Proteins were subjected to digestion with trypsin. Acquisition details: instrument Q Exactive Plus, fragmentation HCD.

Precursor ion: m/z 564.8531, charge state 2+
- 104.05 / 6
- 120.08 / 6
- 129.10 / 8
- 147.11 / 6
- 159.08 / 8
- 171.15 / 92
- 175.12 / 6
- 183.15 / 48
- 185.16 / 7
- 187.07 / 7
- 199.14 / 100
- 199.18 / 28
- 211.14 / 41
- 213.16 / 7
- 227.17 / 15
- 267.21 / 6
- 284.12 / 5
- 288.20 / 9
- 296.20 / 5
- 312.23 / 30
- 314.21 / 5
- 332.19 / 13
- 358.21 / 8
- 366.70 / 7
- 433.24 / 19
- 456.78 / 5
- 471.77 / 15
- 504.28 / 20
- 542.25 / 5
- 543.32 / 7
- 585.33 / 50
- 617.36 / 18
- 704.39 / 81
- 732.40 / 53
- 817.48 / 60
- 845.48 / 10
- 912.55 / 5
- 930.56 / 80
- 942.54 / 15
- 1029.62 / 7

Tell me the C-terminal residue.
Lysine, symbol K.

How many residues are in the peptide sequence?
11 residues.

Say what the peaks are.
147.11: y1+ +K; 332.19: y3+ +GQ; 433.24: y4+ +T; 504.28: y5+ +A; 617.36: y6+ +L; 704.39: y7+ +S; 817.48: y8+ +L; 930.56: y9+ +I; 199.14: b2+ +VV; 312.23: b3+ +I; 129.10: y1-H2O+; 912.55: y9-H2O+; 456.78: y9-H2O++; 171.15: a2+; 159.08: internal TG; 185.16: internal VI-CO; 199.18: internal IL-CO; 213.16: internal VI; 227.17: internal IL; 296.20: internal ILS-H2O; 314.21: internal ILS

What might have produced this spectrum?
* VVILSLATGQK - 0.99

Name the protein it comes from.
Sec16 Sec23-binding domain-containing protein (AXG93_4259s1040, A0A176WS05), residues 791 to 801; it is shared, with other genes numbering 1.

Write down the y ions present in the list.
y1, y3, y4, y5, y6, y7, y8 and y9.

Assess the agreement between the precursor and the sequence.
That is an error of +0.2 ppm, since the calculated m/z is 564.8530.